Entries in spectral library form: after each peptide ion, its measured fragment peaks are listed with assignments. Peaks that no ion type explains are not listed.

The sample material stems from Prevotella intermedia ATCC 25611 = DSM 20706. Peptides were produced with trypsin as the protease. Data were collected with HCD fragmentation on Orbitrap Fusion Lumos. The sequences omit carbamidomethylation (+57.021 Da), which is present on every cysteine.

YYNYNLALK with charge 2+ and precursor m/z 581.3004
84.080   23 imm(K-NH3)
86.096   118 imm(L/I)
87.055   54 imm(N)
129.102   103 y1-H2O
130.086   50 y1-NH3
136.075   999 imm(Y)
147.112   124 y1
200.139   35 internal-NL-CO
228.134   61 internal-NL
260.197   63 y2
278.113   117 internal-YN
299.139   583 a2
299.171   59 internal-NLA
327.134   58 b2
331.234   79 y3
392.156   46 internal-NYN
441.177   30 b3
444.318   53 y4
505.239   67 internal-NYNL
541.334   18 y5-NH3
558.360   67 y5
721.418   138 y6
818.441   69 y7-NH3
835.468   461 y7
885.377   22 b7-NH3
981.502   28 y8-NH3
998.531   157 y8
Match confidence: 0.99

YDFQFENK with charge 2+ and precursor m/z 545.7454
84.045   21 imm(E-H2O)
84.081   43 imm(K-NH3)
87.056   14 imm(N)
101.071   41 imm(Q)
102.055   22 imm(E)
120.081   320 imm(F)
129.103   169 y1-H2O
130.087   37 y1-NH3
136.077   999 imm(Y)
147.114   111 y1
235.110   45 internal-DF-CO
243.147   20 y2-H2O
244.094   16 internal-EN
244.131   54 y2-NH3
249.125   25 internal-FE-CO
251.105   206 a2
259.110   35 internal-FE-H2O
261.158   187 y2
263.105   27 internal-DF
276.137   128 internal-FQ
277.121   24 internal-FE
279.100   213 b2
372.191   65 y3-H2O
390.202   66 y3
391.164   78 internal-DFQ
405.181   18 internal-QFE
406.703   12 y6 2+
423.205   18 internal-FQF
426.170   26 b3
519.259   16 y4-H2O
520.241   18 y4-NH3
537.271   207 y4
647.319   34 y5-H2O
648.309   87 y5-NH3
665.330   71 y5
795.380   13 y6-NH3
812.401   210 y6
910.405   21 y7-NH3
927.428   165 y7
Match confidence: 0.99

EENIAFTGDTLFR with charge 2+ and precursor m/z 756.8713
102.055   51 a1
120.081   415 imm(F)
175.119   233 y1
187.144   44 internal-TL-CO
200.139   319 internal-NI-CO
215.138   50 internal-TL
228.135   99 internal-NI
231.098   49 a2
241.082   229 b2-H2O
244.093   110 internal-EN
259.093   195 b2
299.173   90 internal-NIA
355.125   542 b3-H2O
373.136   328 b3
435.267   51 y3
468.210   83 b4-H2O
536.320   255 y4
708.368   225 y6
809.416   418 y7
956.483   719 y8
1027.521   999 y9
1140.614   65 y10
1141.612   79 y10 isotope
1254.657   63 y11
Match confidence: 0.99

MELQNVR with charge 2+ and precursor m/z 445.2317
84.044   18 imm(E-H2O)
86.096   162 imm(L/I)
101.071   39 imm(Q)
102.055   38 imm(E)
104.053   576 imm(M)
112.087   29 imm(R-NH3)
158.092   23 y1-NH3
175.119   188 y1
215.139   38 internal-EL-CO
225.124   53 internal-EL-H2O
233.096   544 a2
242.150   46 internal-LQ
243.110   25 internal-QN
243.134   17 internal-EL
261.091   367 b2
274.188   63 y2
315.191   21 y5 2+
356.194   25 internal-LQN
371.204   51 y3-NH3
374.175   28 b3
388.231   198 y3
436.719   15 p-NH3 2+
498.281   30 y4-H2O
499.262   80 y4-NH3
516.289   355 y4
612.347   45 y5-NH3
629.374   999 y5
740.406   103 y6-H2O
758.416   565 y6
Match confidence: 0.99

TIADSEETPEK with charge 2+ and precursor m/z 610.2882
86.096   37 imm(L/I)
102.055   20 imm(E)
129.102   184 y1-H2O
130.086   26 y1-NH3
147.113   83 y1
187.144   999 a2
199.108   18 internal-TP
215.139   242 b2
227.103   40 internal-PE
258.145   23 y2-H2O
286.176   34 b3
328.148   23 internal-ETP
355.198   25 y3-H2O
373.208   240 y3
474.256   73 y4
603.296   34 y5
819.373   113 y7
934.400   116 y8
987.429   53 y9-H2O
1005.437   736 y9
Match confidence: 0.99

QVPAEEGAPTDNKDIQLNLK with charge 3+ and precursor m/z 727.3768
129.066   61 internal-GA
129.102   328 y1-H2O
130.086   63 y1-NH3
141.102   145 internal-PA-CO
147.113   152 y1
169.097   265 internal-PA
200.139   999 a2
210.124   202 b2-H2O
211.108   44 b2-NH3
226.119   66 internal-GAP
228.134   331 b2
260.196   89 y2
270.145   47 internal-APT
298.140   321 internal-PAE
308.160   61 b3-NH3
357.214   46 y3-NH3
374.240   138 y3
427.183   182 internal-PAEE
484.204   94 internal-PAEEG
487.325   81 y4
543.320   66 y9 2+
555.243   329 internal-PAEEGA
615.384   134 y5
651.671   307 y18 3+
691.372   94 y12-NH3 2+
699.885   321 y12 2+
721.704   49 p-NH3 3+
735.402   66 y13 2+
763.914   167 y14 2+
828.432   153 y15 2+
843.494   195 y7
883.953   61 y16-H2O 2+
892.957   182 y16 2+
928.477   176 y17 2+
928.977   281 y17 2+ isotope
967.995   58 y18-H2O 2+
968.497   132 y18-H2O 2+ isotope
971.592   58 y8
977.002   591 y18 2+
977.503   918 y18 2+ isotope
1085.632   144 y9
1200.658   57 y10
1301.707   47 y11
1302.699   66 y11 isotope
1381.737   107 y12-NH3
1398.762   619 y12
1526.819   120 y14
Match confidence: 0.99